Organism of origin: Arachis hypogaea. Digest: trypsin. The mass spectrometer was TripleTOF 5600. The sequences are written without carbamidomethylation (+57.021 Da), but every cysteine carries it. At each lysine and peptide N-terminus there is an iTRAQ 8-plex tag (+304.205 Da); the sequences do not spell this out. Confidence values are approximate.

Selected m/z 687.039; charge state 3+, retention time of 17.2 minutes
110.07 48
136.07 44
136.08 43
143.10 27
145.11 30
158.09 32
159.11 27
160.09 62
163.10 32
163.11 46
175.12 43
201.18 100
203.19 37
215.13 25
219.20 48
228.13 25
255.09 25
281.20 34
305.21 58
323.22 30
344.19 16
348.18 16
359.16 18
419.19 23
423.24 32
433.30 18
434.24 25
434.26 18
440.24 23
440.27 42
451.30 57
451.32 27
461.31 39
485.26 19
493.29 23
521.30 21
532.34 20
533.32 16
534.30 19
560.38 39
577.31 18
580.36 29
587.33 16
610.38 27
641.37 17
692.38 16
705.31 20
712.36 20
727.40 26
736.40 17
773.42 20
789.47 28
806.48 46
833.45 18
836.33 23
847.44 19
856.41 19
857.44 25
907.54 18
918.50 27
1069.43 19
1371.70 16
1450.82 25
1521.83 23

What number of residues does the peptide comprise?
Residues: 17.

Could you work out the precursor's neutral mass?
2058.095 Da, where the mass equals 3 times (m/z − 1.00728).

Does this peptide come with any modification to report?
No modification to report.

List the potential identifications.
GVVTQEYATPVAVPPAR
ID confidence: 0.99

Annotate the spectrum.
- tag ion, 305.21
- y8, 806.48
- Imm-Y, 136.07
- y1, 175.12
- y4, 440.27
- b3, 560.38
- b2, 461.31
- y4-NH3, 423.24
- y1-NH3, 158.09
- b5, 789.47
- y6, 610.38
- b6, 918.50
- y9, 907.54

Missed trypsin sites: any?
No site was missed.